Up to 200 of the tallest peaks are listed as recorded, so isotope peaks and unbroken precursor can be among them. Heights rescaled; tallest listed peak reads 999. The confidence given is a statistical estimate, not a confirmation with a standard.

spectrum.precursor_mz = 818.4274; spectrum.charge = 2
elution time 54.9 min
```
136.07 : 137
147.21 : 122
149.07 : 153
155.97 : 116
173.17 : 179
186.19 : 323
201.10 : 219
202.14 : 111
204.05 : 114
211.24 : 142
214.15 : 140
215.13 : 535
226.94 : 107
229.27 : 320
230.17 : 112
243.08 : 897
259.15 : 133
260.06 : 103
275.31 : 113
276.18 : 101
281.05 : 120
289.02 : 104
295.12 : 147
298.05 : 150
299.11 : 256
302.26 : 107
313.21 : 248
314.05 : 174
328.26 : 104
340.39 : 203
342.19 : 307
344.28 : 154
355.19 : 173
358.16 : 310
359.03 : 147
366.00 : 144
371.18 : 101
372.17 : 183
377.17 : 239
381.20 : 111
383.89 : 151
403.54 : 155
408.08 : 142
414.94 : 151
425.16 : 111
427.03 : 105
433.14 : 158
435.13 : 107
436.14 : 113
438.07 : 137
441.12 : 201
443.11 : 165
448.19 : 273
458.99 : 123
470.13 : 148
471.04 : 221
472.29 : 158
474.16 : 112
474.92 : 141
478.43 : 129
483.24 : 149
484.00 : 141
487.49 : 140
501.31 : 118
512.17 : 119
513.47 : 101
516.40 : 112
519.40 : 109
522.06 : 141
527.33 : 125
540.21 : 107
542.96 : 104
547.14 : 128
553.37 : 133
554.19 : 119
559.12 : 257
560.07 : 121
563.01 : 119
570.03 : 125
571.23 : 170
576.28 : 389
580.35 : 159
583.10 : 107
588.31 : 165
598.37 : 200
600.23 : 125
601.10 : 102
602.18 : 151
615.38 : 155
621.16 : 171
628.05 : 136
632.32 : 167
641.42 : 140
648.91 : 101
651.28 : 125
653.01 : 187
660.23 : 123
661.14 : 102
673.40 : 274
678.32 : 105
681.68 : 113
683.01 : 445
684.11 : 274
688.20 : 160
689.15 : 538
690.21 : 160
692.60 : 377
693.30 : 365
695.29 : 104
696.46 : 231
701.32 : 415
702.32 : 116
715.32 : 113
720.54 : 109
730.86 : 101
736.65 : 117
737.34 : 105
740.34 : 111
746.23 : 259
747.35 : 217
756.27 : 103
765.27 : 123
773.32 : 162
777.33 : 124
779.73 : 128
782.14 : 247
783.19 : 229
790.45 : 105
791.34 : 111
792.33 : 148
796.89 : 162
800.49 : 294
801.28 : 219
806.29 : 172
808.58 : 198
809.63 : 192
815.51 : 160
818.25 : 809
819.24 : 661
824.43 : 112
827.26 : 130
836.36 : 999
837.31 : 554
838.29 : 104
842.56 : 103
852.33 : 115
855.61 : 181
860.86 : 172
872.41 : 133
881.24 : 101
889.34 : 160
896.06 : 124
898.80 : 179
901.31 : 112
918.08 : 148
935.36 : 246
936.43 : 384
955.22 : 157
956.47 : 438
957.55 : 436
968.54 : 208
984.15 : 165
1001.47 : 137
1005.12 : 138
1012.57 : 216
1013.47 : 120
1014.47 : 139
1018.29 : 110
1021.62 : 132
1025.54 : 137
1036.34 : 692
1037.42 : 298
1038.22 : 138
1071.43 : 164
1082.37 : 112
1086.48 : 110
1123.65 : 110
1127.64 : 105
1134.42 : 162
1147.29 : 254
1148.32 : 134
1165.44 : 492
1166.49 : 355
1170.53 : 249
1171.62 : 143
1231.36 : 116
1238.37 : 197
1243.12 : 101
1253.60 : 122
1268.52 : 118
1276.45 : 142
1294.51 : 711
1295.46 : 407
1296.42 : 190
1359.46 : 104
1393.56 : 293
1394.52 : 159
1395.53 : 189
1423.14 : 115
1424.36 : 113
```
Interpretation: LEVEETVFLQATEK
Reliability: 0.99
Alternatives: none close
Theoretical neutral mass: 1634.8403 Da
Intensity explained: 26%
Backbone bonds with an ion: 10 of 13
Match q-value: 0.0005
Stretches of unproven order: L1-E2, T12-K14
Assignments:
ion	m/z
a2	215.13
b2	243.08
b3	342.19
y3	377.17
y4	448.19
b4	471.04
y5	576.28
b5	600.23
y6	689.15
y6 13C	690.21
b6	701.32
b6 13C	702.32
y7	836.36
y7 13C	837.31
y8	935.36
y9	1036.34
y9 13C	1037.42
y10	1165.44
y10 13C	1166.49
b10-18	1170.53
b10-18 13C	1171.62
y11	1294.51
y11 13C	1295.46
y12	1393.56
y12 13C	1394.52

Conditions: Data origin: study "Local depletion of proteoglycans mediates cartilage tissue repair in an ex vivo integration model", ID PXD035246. In terms of species, the sample is from Sus scrofa domesticus. Explants homogenized in Tris with inhibitors, reduced with DTT, alkylated with iodoacetamide, GuHCl resuspension, trypsin digestion, C18 SPE; nanoLC on 50 cm EASY-Spray C18, 60 min gradient, Orbitrap Fusion Lumos DDA with CID ion-trap MS2. The sample: material: articular cartilage explant; medium: SILAC DMEM with 10% dialyzed FBS, heavy arginine and lysine. Digestion protease: trypsin. The fragmentation method was HCD, and the measurements were made on Orbitrap Fusion Lumos. Fragments were measured at unit resolution, so match them within 0.5 m/z.